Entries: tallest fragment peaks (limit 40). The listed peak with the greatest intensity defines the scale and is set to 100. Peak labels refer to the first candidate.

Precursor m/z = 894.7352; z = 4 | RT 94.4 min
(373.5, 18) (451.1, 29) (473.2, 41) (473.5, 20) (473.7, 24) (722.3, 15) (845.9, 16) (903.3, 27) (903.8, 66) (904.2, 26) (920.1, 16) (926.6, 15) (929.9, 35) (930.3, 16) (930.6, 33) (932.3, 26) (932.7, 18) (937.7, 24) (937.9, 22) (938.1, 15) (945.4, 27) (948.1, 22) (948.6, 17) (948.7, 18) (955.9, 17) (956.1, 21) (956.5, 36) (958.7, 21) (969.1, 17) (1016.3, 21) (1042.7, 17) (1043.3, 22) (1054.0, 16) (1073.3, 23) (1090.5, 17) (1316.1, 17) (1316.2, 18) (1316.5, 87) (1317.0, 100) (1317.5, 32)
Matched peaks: y3 = 451.1, y8 = 1043.3, y22²⁺ = 1316.5, b7 = 945.4, b7²⁺ = 473.2, b8 = 1042.7, b17-H2O²⁺ = 958.7
Proposed sequence: [TMTpro]-LGGLTQAPGNPVLAVQINQDK[Glutaryl]NFAFLEFR, probability 35%
Measured neutral mass: 3574.912 Da

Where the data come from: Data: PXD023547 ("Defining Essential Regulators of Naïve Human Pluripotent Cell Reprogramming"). Source species: Homo sapiens. Conditions of this sample: material: pluripotent stem cell chromatin; extract: anti-PCGF3+5 chromatin immunoprecipitation (RIME). Digestion enzyme: trypsin. Setup: Orbitrap Fusion Lumos, CID. Fragments were measured at unit resolution, so match them within 0.5 m/z.